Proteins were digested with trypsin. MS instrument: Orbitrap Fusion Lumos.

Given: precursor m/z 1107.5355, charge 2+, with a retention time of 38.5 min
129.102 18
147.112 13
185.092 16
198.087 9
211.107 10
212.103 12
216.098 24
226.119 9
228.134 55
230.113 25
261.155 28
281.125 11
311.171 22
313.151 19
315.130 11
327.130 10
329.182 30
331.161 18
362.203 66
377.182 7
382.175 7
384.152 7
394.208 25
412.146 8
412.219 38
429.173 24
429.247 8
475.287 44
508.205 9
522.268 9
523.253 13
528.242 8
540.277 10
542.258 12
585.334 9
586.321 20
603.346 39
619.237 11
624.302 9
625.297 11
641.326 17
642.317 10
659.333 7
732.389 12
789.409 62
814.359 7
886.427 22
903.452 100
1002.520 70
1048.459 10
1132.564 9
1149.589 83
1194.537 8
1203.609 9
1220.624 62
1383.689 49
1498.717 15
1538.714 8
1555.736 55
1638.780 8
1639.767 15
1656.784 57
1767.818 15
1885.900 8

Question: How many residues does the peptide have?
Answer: Residues: 20.

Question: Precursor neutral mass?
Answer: 2213.056 Da, where the mass equals 2 times (m/z − 1.00728).

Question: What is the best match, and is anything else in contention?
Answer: LNTTQTGDYAFVNGEQITNK (near certain, 99%)

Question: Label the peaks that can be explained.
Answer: 147.112 -> y1+ +K, 261.155 -> y2+ +N, 362.203 -> y3+ +T, 475.287 -> y4+ +I, 603.346 -> y5+ +Q, 732.389 -> y6+ +E, 789.409 -> y7+ +G, 903.452 -> y8+ +N, 1002.520 -> y9+ +V, 1149.589 -> y10+ +F, 1220.624 -> y11+ +A, 1383.689 -> y12+ +Y, 1498.717 -> y13+ +D, 1555.736 -> y14+ +G, 1656.784 -> y15+ +T, 1885.900 -> y17+ +TQ, 228.134 -> b2+ +LN, 329.182 -> b3+ +T, 659.333 -> b6+ +TQT, 129.102 -> y1-H2O+, 585.334 -> y5-H2O+, 586.321 -> y5-NH3+, 886.427 -> y8-NH3+, 1132.564 -> y10-NH3+, 1203.609 -> y11-NH3+, 1538.714 -> y14-NH3+, 1638.780 -> y15-H2O+, 1639.767 -> y15-NH3+, 1767.818 -> y16-NH3+, 211.107 -> b2-NH3+, 311.171 -> b3-H2O+, 412.219 -> b4-H2O+, 540.277 -> b5-H2O+, 641.326 -> b6-H2O+, 814.359 -> b8-NH3+, 1048.459 -> b10-NH3+, 1194.537 -> b11-H2O+, 198.087 -> int(NT-H2O), 212.103 -> int(TQ-H2O), 216.098 -> int(NT), 230.113 -> int(TQ), 313.151 -> int(TTQ-H2O), 315.130 -> int(GEQ), 331.161 -> int(TTQ), 382.175 -> int(YAF), 429.173 -> int(NGEQ)

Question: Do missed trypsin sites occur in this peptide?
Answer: No site was missed.

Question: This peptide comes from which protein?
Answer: Uncharacterized protein (CUB97_11240, A0A2M8M3Z4), residues 101 to 120; the same sequence is also encoded elsewhere (other genes: 11).

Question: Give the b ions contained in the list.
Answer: b2, b3 and b6.